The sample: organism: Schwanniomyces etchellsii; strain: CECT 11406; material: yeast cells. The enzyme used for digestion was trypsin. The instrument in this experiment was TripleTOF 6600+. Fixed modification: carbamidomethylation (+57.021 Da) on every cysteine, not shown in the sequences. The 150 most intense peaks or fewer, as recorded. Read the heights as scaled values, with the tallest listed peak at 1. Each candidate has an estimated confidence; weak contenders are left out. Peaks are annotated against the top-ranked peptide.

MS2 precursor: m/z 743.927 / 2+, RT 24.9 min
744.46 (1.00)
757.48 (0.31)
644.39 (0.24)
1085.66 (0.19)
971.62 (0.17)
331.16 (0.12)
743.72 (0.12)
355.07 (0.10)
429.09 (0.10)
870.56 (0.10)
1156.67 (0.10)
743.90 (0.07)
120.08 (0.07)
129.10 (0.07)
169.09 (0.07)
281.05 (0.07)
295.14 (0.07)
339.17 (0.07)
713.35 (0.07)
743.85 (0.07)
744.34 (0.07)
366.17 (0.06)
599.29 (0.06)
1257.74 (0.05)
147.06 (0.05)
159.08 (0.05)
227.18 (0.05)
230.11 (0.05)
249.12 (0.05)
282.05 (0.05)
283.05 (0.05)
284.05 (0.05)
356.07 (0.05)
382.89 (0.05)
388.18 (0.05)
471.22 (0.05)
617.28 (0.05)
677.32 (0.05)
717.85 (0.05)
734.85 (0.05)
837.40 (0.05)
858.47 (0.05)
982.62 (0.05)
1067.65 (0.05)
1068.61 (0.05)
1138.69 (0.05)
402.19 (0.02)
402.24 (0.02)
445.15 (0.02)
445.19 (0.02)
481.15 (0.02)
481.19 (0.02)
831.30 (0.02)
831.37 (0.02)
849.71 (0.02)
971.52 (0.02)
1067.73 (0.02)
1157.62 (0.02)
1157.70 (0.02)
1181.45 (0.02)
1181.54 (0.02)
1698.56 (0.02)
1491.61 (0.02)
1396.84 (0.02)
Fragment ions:
644.39	y6
757.48	y7
870.56	y8
971.62	y9
1085.66	y10
1156.67	y11
1257.74	y12
159.08	b2
230.11	b3
331.16	b4
617.28	b7
1067.65	y10-H2O
1068.61	y10-NH3
1138.69	y11-H2O
599.29	b7-H2O
713.35	b8-NH3
227.18	internal-LL
388.18	internal-TANT
Proposed sequence: SAATANTLLPTLSVK
ID confidence: 99%
Modified residues: none | Elemental formula: C65H115N17O22 | Monoisotopic mass: 1485.8403 Da | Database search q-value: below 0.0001 | Observed mass: 1485.839 Da | Order taken from the database: S1-A2, P10-K15